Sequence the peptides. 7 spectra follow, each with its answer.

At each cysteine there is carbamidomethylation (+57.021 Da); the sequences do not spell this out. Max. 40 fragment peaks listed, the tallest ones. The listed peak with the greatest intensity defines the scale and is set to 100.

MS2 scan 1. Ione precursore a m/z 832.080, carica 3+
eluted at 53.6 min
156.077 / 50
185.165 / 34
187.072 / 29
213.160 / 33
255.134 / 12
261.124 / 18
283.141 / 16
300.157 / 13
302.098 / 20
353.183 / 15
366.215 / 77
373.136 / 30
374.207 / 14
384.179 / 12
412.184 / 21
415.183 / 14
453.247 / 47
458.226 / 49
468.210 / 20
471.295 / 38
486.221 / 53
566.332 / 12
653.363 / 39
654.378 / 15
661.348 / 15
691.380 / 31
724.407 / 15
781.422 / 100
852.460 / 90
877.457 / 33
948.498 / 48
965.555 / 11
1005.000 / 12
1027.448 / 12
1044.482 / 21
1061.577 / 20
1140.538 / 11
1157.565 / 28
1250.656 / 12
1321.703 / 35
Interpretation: ADEGLPANESFLNGNLAGASLSPLH (0.99)
Explained intensity: 62%
Source protein: Cyclin-dependent kinase-like 5 (CDKL5, O76039)
Annotation:
y1	156.077
y3	366.215
y4	453.247
y5	566.332
y6	653.363
y7	724.407
y8	781.422
y9	852.460
y13	1250.656
b2	187.072
b4	373.136
b5	486.221
y11-H2O	1061.577
b5-H2O	468.210
a5	458.226
int. PAN	283.141
int. EGL	300.157
int. DEG	302.098
int. PANE	412.184
int. DEGL	415.183

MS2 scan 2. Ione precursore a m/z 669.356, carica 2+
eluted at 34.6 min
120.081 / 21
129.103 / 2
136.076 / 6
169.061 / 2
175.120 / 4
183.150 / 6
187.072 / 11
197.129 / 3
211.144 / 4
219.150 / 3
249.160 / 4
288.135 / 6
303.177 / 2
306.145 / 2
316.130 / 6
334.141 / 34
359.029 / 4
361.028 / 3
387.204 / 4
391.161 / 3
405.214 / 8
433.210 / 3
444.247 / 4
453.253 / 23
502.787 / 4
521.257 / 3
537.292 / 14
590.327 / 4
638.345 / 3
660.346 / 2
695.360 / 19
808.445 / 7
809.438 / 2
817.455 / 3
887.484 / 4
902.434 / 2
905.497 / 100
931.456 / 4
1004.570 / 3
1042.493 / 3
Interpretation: EGFVPLGTPHQR (0.99)
Explained intensity: 84%
Source protein: Stabilizer of axonemal microtubules 5 (SAXO5, Q8NA69)
Annotation:
y1	175.120
y2	303.177
y4	537.292
y5	638.345
y6	695.360
y7	808.445
y8	905.497
y8++	453.253
y9	1004.570
y9++	502.787
b2	187.072
b3	334.141
b4	433.210
y8-H2O	887.484
y8-H2O++	444.247
b2-H2O	169.061
b3-H2O	316.130
a3	306.145
a4	405.214
precursor-H2O++	660.346
int. PL-CO	183.150
int. VP	197.129
int. PL	211.144
immonium F	120.081

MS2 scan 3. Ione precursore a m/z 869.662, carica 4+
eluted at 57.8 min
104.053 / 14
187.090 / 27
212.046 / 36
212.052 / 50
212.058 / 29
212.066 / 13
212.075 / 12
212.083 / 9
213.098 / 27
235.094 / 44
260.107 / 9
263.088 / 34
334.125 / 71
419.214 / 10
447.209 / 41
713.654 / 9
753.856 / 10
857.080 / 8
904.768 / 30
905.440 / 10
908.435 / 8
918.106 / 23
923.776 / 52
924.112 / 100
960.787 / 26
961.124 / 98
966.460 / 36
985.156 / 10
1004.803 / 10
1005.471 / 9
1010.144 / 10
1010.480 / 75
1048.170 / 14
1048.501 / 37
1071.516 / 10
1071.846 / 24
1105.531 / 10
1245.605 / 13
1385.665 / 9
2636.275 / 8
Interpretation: MMALMQGGSTGSLSLHNTFQHSSSGLQSVSSLGH selected as M+1 (0.90)
Explained intensity: 57%
Source protein: Chromodomain-helicase-DNA-binding protein 8 (CHD8, Q9HCK8)
Annotation:
y2	213.098
y13	1245.605
y19++	1005.471
y21++	1105.531
y27+++	904.768
y28+++	923.776
y29+++	966.460
y30+++	1010.144
y32+++	1071.516
b2	263.088
b3	334.125
b4	447.209
a2	235.094
a4	419.214
immonium M	104.053
y28+++ iso1	924.112
y30+++ iso1	1010.480
y32+++ iso1	1071.846

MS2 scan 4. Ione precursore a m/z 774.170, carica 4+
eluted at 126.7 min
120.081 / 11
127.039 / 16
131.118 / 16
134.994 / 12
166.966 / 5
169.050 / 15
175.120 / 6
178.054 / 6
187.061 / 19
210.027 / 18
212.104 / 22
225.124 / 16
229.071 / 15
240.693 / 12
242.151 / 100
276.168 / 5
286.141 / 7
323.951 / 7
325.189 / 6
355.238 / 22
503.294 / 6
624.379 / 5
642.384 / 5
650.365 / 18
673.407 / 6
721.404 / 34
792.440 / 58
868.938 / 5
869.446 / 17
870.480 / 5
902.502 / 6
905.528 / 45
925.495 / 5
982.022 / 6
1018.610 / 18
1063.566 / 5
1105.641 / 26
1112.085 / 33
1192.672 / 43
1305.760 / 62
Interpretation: [+42.0106]-DIEYRLSVGTNEKIQLSSLIAAFQVTR (0.90)
Explained intensity: 61%
Source protein: Replication factor C subunit 5 (RFC5, P40937)
Annotation:
y1	175.120
y2	276.168
y4	503.294
y5	650.365
y6	721.404
y7	792.440
y8	905.528
y9	1018.610
y10	1105.641
y11	1192.672
y12	1305.760
int. IQ	242.151
int. IQL	355.238
immonium F	120.081

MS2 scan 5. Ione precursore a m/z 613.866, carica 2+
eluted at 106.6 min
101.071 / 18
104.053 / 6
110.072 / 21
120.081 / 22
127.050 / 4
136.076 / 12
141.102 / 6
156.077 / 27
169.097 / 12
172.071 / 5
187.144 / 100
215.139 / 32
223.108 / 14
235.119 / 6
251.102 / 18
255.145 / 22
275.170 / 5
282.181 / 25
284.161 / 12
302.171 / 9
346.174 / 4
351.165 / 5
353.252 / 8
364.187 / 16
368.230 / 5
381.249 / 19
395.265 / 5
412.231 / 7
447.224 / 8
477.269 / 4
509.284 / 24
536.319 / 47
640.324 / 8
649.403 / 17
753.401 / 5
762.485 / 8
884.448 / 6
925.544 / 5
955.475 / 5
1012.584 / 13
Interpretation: TLSYLLPAIVH (0.90)
Explained intensity: 78%
Source protein: Probable ATP-dependent RNA helicase DDX5 (DDX5, P17844)
Annotation:
y1	156.077
y2	255.145
y3	368.230
y5	536.319
y6	649.403
y7	762.485
y8	925.544
y9	1012.584
b2	215.139
b3	302.171
b3-H2O	284.161
b4-H2O	447.224
a2	187.144
int. PA-CO	141.102
int. PA	169.097
int. SY-CO	223.108
int. SY	251.102
int. LPA	282.181
int. LSY-H2O	346.174
int. LSY	364.187
int. PAIV	381.249
int. LLPA	395.265
int. LSYL	477.269
immonium H	110.072
immonium Y	136.076

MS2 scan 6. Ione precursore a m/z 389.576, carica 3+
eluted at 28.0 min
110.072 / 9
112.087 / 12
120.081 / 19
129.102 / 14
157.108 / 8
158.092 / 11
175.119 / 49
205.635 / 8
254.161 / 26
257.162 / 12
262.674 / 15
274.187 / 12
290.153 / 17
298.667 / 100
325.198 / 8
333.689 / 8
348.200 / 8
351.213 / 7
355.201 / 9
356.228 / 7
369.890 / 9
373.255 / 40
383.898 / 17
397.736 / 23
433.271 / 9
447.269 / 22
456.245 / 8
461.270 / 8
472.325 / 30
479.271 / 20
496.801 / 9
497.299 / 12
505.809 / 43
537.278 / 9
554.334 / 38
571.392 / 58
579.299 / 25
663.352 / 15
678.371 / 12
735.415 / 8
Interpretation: RPRADVVVVR (0.99)
Explained intensity: 73%
Source protein: Transmembrane protein 200A (TMEM200A, Q86VY9)
Annotation:
y1	175.119
y2	274.187
y3	373.255
y4	472.325
y5	571.392
y9++	505.809
b2	254.161
b3++	205.635
b5++	298.667
b6++	348.200
b7++	397.736
b8++	447.269
b9++	496.801
y1-H2O	157.108
y1-NH3	158.092
y2-NH3	257.162
y3-NH3	356.228
y9-NH3++	497.299
b5-NH3	579.299
b5-NH3++	290.153
b6-NH3	678.371
precursor-NH3+++	383.898
int. PRA	325.198
immonium R-NH3	112.087

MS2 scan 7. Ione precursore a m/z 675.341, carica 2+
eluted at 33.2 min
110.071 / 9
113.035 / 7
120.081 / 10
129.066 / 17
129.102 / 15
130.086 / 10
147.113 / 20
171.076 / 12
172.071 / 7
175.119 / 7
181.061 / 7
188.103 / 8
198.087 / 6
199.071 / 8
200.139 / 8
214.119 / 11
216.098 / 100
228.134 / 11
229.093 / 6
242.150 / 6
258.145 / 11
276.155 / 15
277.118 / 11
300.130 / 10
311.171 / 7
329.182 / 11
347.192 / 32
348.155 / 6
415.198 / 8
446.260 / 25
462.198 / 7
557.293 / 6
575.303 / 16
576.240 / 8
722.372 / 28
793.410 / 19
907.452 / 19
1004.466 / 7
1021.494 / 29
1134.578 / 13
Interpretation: TNLNNAFEVAEK (0.99)
Explained intensity: 83%
Source protein: Alpha-actinin-4 (ACTN4, O43707)
Annotation:
y1	147.113
y2	276.155
y3	347.192
y4	446.260
y5	575.303
y6	722.372
y7	793.410
y8	907.452
y9	1021.494
y10	1134.578
b2	216.098
b3	329.182
y1-H2O	129.102
y1-NH3	130.086
y2-H2O	258.145
y5-H2O	557.293
y9-NH3	1004.466
b2-H2O	198.087
b2-NH3	199.071
b3-H2O	311.171
a2	188.103
int. NL-CO	200.139
int. NL	228.134
int. NN	229.093
int. FE	277.118
int. NNA	300.130
int. AFE	348.155
int. NAFE	462.198
immonium F	120.081

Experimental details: The sample was taken from Homo sapiens. Ions fragmented via HCD.